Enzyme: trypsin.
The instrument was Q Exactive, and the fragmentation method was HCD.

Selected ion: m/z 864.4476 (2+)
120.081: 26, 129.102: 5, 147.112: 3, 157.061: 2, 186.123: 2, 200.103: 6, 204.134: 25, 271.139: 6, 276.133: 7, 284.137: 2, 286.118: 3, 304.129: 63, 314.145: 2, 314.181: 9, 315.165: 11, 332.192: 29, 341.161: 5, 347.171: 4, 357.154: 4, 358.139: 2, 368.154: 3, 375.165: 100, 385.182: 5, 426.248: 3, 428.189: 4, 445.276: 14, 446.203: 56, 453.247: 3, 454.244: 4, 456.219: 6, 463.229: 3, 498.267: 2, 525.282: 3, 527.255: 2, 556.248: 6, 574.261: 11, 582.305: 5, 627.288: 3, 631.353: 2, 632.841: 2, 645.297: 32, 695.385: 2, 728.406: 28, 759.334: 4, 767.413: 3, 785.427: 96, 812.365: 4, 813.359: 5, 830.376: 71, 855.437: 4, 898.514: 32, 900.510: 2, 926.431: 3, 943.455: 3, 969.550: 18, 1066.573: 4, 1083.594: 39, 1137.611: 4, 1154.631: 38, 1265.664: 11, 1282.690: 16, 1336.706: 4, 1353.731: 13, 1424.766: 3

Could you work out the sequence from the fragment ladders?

For the precursor at m/z 864.4476 in charge state 2+, the neutral mass is 1726.881 Da.

y ions in order from the C-terminus, measured from water plus a proton (19.018):
y1 147.112: +128.094 = K
y2 204.134: +57.022 = G
y3 332.192: +128.058 = Q
y4 445.276: +113.084 = L/I
y5 631.353: +186.077 = W
y6 728.406: +97.053 = P
y7 785.427: +57.021 = G
y8 898.514: +113.087 = L/I
y9 969.550: +71.036 = A
y10 1083.594: +114.044 = N
y11 1154.631: +71.037 = A
y12 1282.690: +128.059 = Q
y13 1353.731: +71.041 = A
y14 1424.766: +71.035 = A
From the last y ion to the whole peptide (MH+): 303.12 = possibly M(+15.99) + R

With a proton (1.007) as the starting point, the b ladder from the N-terminus reads:
b1 157.061: +156.054 = Q with the terminal +27.99
b2 304.129: +147.068 = F
b3 375.165: +71.036 = A
b4 446.203: +71.038 = A
b5 574.261: +128.058 = Q
b6 645.297: +71.036 = A
b7 759.334: +114.037 = N
b8 830.376: +71.042 = A
b9 943.455: +113.079 = L/I

The matched sequence, (fo)-QFAAQANAIGPWIQGK, has a theoretical mass of 1726.879 Da. Caveat: nothing in these steps tells L from I.

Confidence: 90%
Matched peaks:
147.112  y1
204.134  y2
332.192  y3
445.276  y4
631.353  y5
728.406  y6
785.427  y7
898.514  y8
969.550  y9
1083.594  y10
1154.631  y11
1282.690  y12
1353.731  y13
1424.766  y14
157.061  b1
304.129  b2
375.165  b3
446.203  b4
574.261  b5
645.297  b6
759.334  b7
830.376  b8
943.455  b9
129.102  y1-H2O
186.123  y2-H2O
314.181  y3-H2O
315.165  y3-NH3
1066.573  y10-NH3
1137.611  y11-NH3
1265.664  y12-NH3
1336.706  y13-NH3
286.118  b2-H2O
357.154  b3-H2O
358.139  b3-NH3
428.189  b4-H2O
556.248  b5-H2O
627.288  b6-H2O
812.365  b8-H2O
813.359  b8-NH3
926.431  b9-NH3
276.133  a2
347.171  a3
855.437  precursor-H2O^2+
200.103  int AQ
271.139  int AAQ
284.137  int PW
314.145  int QAN
341.161  int GPW
385.182  int AQAN
454.244  int IGPW
525.282  int PWIQ
582.305  int PWIQG
120.081  immonium F